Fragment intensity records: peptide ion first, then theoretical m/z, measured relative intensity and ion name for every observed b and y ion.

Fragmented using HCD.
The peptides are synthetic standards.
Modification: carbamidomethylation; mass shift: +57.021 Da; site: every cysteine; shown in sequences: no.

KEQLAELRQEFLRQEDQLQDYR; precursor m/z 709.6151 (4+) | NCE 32
    peak 175.12 14.0 [y1+]
    peak 258.14 4.0 [b2+]
    peak 338.18 100.0 [y2+]
    peak 386.20 2.0 [b3+]
    peak 453.21 2.0 [y3+]
    peak 484.78 2.0 [b8++]
    peak 499.29 2.0 [b4+]
    peak 581.27 4.0 [y4+]
    peak 613.33 2.0 [b10++]
    peak 672.02 4.0 [b16+++]
    peak 694.35 4.0 [y5+]
    peak 699.37 5.0 [b6+]
    peak 713.03 17.0 [y16+++]
    peak 714.70 2.0 [b17+++]
    peak 743.41 3.0 [b12++]
    peak 756.05 4.0 [y17+++]
    peak 779.72 10.0 [y18+++]
    peak 795.08 2.0 [b19+++]
    peak 805.90 4.0 [y12++]
    peak 817.42 12.0 [y19+++]
    peak 822.41 9.0 [y6+]
    peak 833.43 17.0 [b20+++]
    peak 860.11 29.0 [y20+++]
    peak 870.42 3.0 [y13++]
    peak 903.12 41.0 [y21+++]
    peak 934.45 4.0 [y14++]
    peak 1007.52 3.0 [b16++]
    peak 1194.54 2.0 [y9+]

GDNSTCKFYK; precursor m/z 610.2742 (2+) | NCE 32
    peak 147.11 90.0 [y1+]
    peak 173.06 29.0 [b2+]
    peak 287.10 8.0 [b3+]
    peak 310.18 59.0 [y2+]
    peak 423.71 14.0 [y6++]
    peak 457.24 33.0 [y3+]
    peak 467.23 100.0 [y7++]
    peak 524.25 26.0 [y8++]
    peak 581.76 21.0 [y9++]
    peak 585.34 15.0 [y4+]
    peak 745.37 38.0 [y5+]
    peak 846.42 64.0 [y6+]
    peak 910.37 25.0 [b8+]
    peak 933.45 46.0 [y7+]

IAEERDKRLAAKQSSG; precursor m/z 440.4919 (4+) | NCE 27
    peak 185.13 2.0 [b2+]
    peak 482.60 4.0 [y13+++]
    peak 523.31 24.0 [y10++]
    peak 525.61 20.0 [y14+++]
    peak 549.29 100.0 [y15+++]

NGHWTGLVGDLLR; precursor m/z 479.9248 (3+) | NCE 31
    peak 175.12 12.0 [y1+]
    peak 288.20 6.0 [y2+]
    peak 309.13 7.0 [b3+]
    peak 327.14 1.0 [b6++]
    peak 336.71 3.0 [y6++]
    peak 401.29 26.0 [y3+]
    peak 495.21 5.0 [b4+]
    peak 516.31 14.0 [y4+]
    peak 573.34 100.0 [y5+]
    peak 596.26 2.0 [b5+]
    peak 653.28 24.0 [b6+]
    peak 672.40 26.0 [y6+]
    peak 766.36 36.0 [b7+]
    peak 785.49 1.0 [y7+]
    peak 842.51 1.0 [y8+]

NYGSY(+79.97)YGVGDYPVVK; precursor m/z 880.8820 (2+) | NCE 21
    peak 147.11 27.0 [y1+]
    peak 278.11 56.0 [b2+]
    peak 442.30 70.0 [y4+]
    peak 605.37 46.0 [y5+]
    peak 742.33 57.0 [y13++]
    peak 777.41 100.0 [y7+]
    peak 823.86 53.0 [y14++]
    peak 876.48 18.0 [y8+]
    peak 933.50 70.0 [y9+]
    peak 984.35 19.0 [b8+]
    peak 1096.57 81.0 [y10+]
    peak 1156.40 48.0 [b10+]
    peak 1319.46 22.0 [b11+]
    peak 1339.60 22.0 [y11+]
    peak 1483.65 80.0 [y13+]

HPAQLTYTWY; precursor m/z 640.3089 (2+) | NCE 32
    peak 182.08 90.1 [y1+]
    peak 235.12 53.1 [b2+]
    peak 324.68 16.1 [b6++]
    peak 368.16 43.2 [y2+]
    peak 434.21 16.1 [b4+]
    peak 456.73 9.9 [b8++]
    peak 469.21 4.9 [y3+]
    peak 547.30 28.4 [b5+]
    peak 648.35 33.3 [b6+]
    peak 811.41 42.0 [b7+]
    peak 912.46 100.0 [b8+]
    peak 1098.54 13.6 [b9+]

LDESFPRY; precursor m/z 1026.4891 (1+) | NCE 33
    peak 229.12 8.0 [b2+]
    peak 358.16 4.0 [b3+]
    peak 435.24 15.0 [y3+]
    peak 445.19 6.0 [b4+]
    peak 582.30 5.0 [y4+]
    peak 592.26 2.0 [b5+]
    peak 669.34 33.0 [y5+]
    peak 798.38 100.0 [y6+]
    peak 845.42 8.0 [b7+]

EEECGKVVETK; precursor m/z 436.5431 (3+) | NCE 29
    peak 147.11 39.0 [y1+]
    peak 238.64 3.0 [y4++]
    peak 248.16 98.0 [y2+]
    peak 259.09 3.0 [b2+]
    peak 288.17 3.0 [y5++]
    peak 352.22 4.0 [y6++]
    peak 377.20 27.0 [y3+]
    peak 380.73 49.0 [y7++]
    peak 460.75 100.0 [y8++]
    peak 476.27 67.0 [y4+]
    peak 525.27 58.0 [y9++]
    peak 575.34 51.0 [y5+]
    peak 589.79 11.0 [y10++]
    peak 760.46 17.0 [y7+]

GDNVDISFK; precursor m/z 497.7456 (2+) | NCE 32
    peak 147.11 31.0 [y1+]
    peak 173.06 36.0 [b2+]
    peak 287.10 27.0 [b3+]
    peak 294.18 37.0 [y2+]
    peak 381.21 76.0 [y3+]
    peak 386.17 4.0 [b4+]
    peak 494.30 52.0 [y4+]
    peak 501.19 1.0 [b5+]
    peak 609.32 100.0 [y5+]
    peak 708.39 33.0 [y6+]
    peak 822.44 27.0 [y7+]

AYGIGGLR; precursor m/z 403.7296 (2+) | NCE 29
    peak 175.12 7.0 [y1+]
    peak 235.11 15.0 [b2+]
    peak 292.13 11.0 [b3+]
    peak 345.22 3.0 [y3+]
    peak 402.25 32.0 [y4+]
    peak 515.33 11.0 [y5+]
    peak 519.26 2.0 [b6+]
    peak 572.35 100.0 [y6+]
    peak 735.41 6.0 [y7+]

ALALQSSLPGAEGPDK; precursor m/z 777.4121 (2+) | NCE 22
    peak 185.13 4.0 [b2+]
    peak 256.17 20.0 [b3+]
    peak 359.19 2.0 [y3+]
    peak 369.25 16.0 [b4+]
    peak 416.21 9.0 [y4+]
    peak 497.31 17.0 [b5+]
    peak 545.26 4.0 [y5+]
    peak 584.34 8.0 [b6+]
    peak 593.29 5.0 [y12++]
    peak 616.29 1.0 [y6+]
    peak 649.83 14.0 [y13++]
    peak 671.37 9.0 [b7+]
    peak 673.32 3.0 [y7+]
    peak 685.35 10.0 [y14++]
    peak 770.37 100.0 [y8+]
    peak 784.46 26.0 [b8+]
    peak 881.51 1.0 [b9+]
    peak 883.45 15.0 [y9+]
    peak 970.48 20.0 [y10+]
    peak 1009.57 2.0 [b11+]
    peak 1057.52 41.0 [y11+]
    peak 1138.61 3.0 [b12+]
    peak 1185.57 23.0 [y12+]
    peak 1298.66 3.0 [y13+]
    peak 1369.70 2.0 [y14+]

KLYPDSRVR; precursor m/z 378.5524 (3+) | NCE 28
    peak 175.12 3.0 [y1+]
    peak 242.19 1.0 [b2+]
    peak 259.16 100.0 [y4++]
    peak 274.19 2.0 [y2+]
    peak 316.68 2.0 [y5++]
    peak 365.20 29.0 [y6++]
    peak 405.25 3.0 [b3+]
    peak 446.74 47.0 [y7++]
    peak 503.28 46.0 [y8++]
    peak 517.32 1.0 [y4+]
    peak 617.33 7.0 [b5+]
    peak 729.40 5.0 [y6+]

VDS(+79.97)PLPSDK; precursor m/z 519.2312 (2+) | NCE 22
    peak 147.11 12.0 [y1+]
    peak 215.10 41.0 [b2+]
    peak 262.14 4.0 [y2+]
    peak 328.68 6.0 [y6++]
    peak 349.17 6.0 [y3+]
    peak 382.10 42.0 [b3+]
    peak 412.18 4.0 [y7++]
    peak 446.22 100.0 [y4+]
    peak 469.70 61.0 [y8++]
    peak 559.31 8.0 [y5+]
    peak 592.24 33.0 [b5+]
    peak 656.36 68.0 [y6+]
    peak 823.36 47.0 [y7+]
    peak 891.35 6.0 [b8+]
    peak 938.39 55.0 [y8+]